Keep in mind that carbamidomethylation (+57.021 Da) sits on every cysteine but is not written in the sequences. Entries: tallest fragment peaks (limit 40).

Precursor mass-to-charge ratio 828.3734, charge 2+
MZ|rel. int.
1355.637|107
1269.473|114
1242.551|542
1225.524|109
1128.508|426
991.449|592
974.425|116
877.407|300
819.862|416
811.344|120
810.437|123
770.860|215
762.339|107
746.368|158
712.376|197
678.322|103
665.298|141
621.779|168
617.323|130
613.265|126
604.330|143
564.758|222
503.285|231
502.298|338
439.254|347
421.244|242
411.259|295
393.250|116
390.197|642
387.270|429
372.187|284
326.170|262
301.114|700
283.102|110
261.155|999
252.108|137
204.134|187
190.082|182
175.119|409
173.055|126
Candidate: DGQINHNMEDDVIR - high
PTMs: none
Calculated mass: 1654.7369 Da
Mass error: -2.8 ppm
Explained intensity: 58%
Bonds covered: 12 of 13
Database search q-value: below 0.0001
Protein match: NAD(P) transhydrogenase subunit alpha (pntA, Q5LPM8)
Residues: 348-361
Species: Ruegeria pomeroyi
Order taken from the database: V12-I13
Fragment matches: 301.114 is b3, 991.449 is y8, 1242.551 is y10, 387.270 is y3, 1128.508 is y9, 819.862 is prec-NH3^2+, 175.119 is y1, 502.298 is y4, 877.407 is y7, 564.758 is y9^2+, 770.860 is y13^2+, 621.779 is y10^2+, 746.368 is y6, 665.298 is b6, 252.108 is internal NH, 617.323 is y5, 613.265 is y10-NH3^2+, 173.055 is b2, 974.425 is y8-NH3, 1269.473 is b11, 283.102 is b3-H2O, 1225.524 is y10-NH3, 1355.637 is y11, 678.322 is y11^2+

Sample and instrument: The study's record names Alteromonas macleodii and Ruegeria pomeroyi DSS-3. Sample details: strain: DSS-3; material: cells; medium: acetate. Enzyme: trypsin. Measured on Orbitrap Fusion.